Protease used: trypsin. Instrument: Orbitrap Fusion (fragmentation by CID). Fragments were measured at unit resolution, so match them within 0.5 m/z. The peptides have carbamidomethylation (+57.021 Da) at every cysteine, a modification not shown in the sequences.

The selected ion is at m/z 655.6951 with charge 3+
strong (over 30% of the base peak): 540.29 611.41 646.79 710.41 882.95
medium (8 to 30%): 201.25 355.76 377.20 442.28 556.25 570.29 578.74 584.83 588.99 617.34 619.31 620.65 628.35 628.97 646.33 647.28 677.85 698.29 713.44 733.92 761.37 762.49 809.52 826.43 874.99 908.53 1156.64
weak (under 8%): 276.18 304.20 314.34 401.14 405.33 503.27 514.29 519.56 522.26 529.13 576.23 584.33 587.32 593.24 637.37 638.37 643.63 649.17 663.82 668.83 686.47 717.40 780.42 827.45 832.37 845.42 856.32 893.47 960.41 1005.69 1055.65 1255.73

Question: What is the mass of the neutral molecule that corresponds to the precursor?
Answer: From (m/z − 1.00728) × 3 we get 1964.063 Da.

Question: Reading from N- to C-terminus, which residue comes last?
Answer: That is arginine (R).

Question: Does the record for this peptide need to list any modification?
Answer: Modifications to report: none.

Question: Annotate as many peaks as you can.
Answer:
b2: 201.25
y2: 276.18
b3: 314.34
y6²⁺: 355.76
y3: 377.20
y7²⁺: 405.33
b4: 442.28
y9²⁺: 503.27
y4-H2O: 522.26
y4: 540.29
b6: 570.29
b11²⁺: 578.74
y16³⁺: 588.99
y5-H2O: 593.24
y5: 611.41
b12-H2O²⁺: 619.31
b12²⁺: 628.35
b13²⁺: 677.85
y12²⁺: 698.29
y6: 710.41
b14²⁺: 713.44
b7: 717.40
y13²⁺: 733.92
y14²⁺: 762.49
y7: 809.52
y15²⁺: 826.43
b8: 832.37
b16²⁺: 845.42
y16²⁺: 882.95
y8: 908.53
b9: 960.41
y9: 1005.69
b11: 1156.64
b12: 1255.73

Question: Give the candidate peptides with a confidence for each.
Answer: TVLQGAFDKPVVVAYTTR
Match confidence: 99%